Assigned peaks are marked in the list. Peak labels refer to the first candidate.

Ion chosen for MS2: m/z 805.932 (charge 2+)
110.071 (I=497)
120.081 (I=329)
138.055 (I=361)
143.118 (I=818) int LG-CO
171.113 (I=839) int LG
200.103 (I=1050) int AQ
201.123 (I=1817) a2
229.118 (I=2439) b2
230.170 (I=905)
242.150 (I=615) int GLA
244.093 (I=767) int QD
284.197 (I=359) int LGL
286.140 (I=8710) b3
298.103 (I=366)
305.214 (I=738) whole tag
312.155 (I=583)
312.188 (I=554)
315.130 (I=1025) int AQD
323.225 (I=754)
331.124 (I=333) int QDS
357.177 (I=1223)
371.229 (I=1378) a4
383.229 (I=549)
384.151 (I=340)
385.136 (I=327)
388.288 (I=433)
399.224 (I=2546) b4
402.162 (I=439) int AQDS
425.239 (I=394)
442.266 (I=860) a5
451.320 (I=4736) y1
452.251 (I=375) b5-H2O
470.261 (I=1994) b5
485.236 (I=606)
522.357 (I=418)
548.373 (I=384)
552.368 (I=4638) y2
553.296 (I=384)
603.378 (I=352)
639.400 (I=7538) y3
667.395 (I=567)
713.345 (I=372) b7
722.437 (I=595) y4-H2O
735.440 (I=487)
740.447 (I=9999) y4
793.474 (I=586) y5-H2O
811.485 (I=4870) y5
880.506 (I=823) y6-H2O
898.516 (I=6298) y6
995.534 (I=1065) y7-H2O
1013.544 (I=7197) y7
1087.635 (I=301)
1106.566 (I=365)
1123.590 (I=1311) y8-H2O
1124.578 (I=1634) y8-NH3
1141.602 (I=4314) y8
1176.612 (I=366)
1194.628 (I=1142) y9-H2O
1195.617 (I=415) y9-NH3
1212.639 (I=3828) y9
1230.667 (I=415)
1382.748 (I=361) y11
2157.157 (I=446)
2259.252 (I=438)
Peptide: DLGLAQDSATSTK[TMTpro] [very strong, 99%]
Calculated mass: 1609.8484 Da; Source protein: 3-hydroxyisobutyrate dehydrogenase, mitochondrial (Hibadh, P29266); Neutral mass: 1609.849 Da

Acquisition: Source organism: Rattus norvegicus. Experimental condition: material: hippocampus; time: young adult (8 weeks old at start); tmt mix: ethanol gavage and water gavage rats; fraction: 11. Digest: trypsin. MS/MS acquired on Q Exactive HF.